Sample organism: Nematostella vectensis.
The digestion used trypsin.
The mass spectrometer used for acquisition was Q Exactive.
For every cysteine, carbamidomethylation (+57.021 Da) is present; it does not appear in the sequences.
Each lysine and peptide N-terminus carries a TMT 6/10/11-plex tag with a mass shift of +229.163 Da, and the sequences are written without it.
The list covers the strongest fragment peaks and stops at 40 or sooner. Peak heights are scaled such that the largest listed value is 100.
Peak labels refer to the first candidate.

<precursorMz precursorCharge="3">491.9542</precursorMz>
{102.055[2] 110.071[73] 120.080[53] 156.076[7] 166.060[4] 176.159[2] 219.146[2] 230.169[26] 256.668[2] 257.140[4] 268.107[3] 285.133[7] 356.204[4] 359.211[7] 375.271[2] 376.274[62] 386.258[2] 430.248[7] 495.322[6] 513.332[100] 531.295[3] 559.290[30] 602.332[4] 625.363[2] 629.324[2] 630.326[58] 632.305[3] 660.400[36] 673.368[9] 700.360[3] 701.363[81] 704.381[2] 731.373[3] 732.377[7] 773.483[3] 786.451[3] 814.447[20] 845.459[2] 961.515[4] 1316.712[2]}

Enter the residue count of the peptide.
9 residues long.

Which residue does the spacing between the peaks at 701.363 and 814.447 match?
The gap equals 113.084 and corresponds to leucine or isoleucine (L/I), which has a residue mass of 113.084.

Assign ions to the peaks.
- immonium E, 102.055
- immonium H, 110.071
- immonium F, 120.080
- cleaved tag, 230.169
- int(FH-CO), 257.140
- int(FH), 285.133
- b1+, 359.211
- y1+, 376.274
- b2+, 430.248
- y2-H2O+, 495.322
- y2+, 513.332
- a3+, 531.295
- b3+, 559.290
- a4+, 602.332
- b4+, 630.326
- y3+, 660.400
- a5+, 673.368
- b5+, 701.363
- y4+, 773.483
- a6+, 786.451
- b6+, 814.447
- b7+, 961.515

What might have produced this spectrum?
EAEAAIFHK
How sure: 99%

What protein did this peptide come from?
Pyruvate kinase (NEMVEDRAFT_v1g157664, A7RER9), residues 379 to 387.